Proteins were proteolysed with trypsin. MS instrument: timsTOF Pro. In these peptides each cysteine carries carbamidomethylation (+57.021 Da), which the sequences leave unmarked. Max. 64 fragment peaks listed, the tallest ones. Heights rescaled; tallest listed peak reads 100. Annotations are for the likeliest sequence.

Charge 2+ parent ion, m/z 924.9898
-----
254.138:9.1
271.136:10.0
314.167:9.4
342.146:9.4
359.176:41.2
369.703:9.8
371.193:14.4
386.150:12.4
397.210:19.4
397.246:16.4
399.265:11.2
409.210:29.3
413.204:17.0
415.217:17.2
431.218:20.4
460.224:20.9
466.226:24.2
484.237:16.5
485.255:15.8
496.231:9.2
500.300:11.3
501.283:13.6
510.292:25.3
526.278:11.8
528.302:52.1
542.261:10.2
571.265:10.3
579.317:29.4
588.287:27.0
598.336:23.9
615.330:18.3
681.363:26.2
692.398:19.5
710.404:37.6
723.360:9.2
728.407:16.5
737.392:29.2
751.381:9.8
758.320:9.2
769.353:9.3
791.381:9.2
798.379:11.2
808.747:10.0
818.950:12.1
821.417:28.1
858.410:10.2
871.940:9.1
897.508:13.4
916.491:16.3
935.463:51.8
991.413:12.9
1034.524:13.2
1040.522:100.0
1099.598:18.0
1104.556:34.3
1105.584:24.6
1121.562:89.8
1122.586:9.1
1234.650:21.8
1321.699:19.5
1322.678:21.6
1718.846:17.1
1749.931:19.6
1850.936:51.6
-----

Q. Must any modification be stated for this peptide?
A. No modifications to list.

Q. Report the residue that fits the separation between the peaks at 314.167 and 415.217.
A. Spacing 101.050 -> threonine (T), residue mass 101.048.

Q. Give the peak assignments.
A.
y3	409.210
y7	821.417
y8	935.463
y9	1034.524
y10	1121.562
y11	1234.650
y12	1321.699
b3	314.167
b4	415.217
b5	528.302
b6	615.330
b7	728.407
b11	1099.598
y16-NH3	1718.846
b4-H2O	397.210
b5-H2O	510.292
b7-H2O	710.404
parent-NH3++	916.491

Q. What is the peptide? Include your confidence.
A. {"LAETLSLSVNANNLFDK": "99%"}

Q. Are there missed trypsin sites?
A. No, none.

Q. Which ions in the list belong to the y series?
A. y3, y7, y8, y9, y10, y11 and y12.

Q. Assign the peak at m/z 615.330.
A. The annotation at m/z 615.330 is b6, which stands for the first 6 residues (LAETLS), charge 1+.

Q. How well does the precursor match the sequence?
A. The error is +1.2 ppm, given a calculated m/z of 924.9887.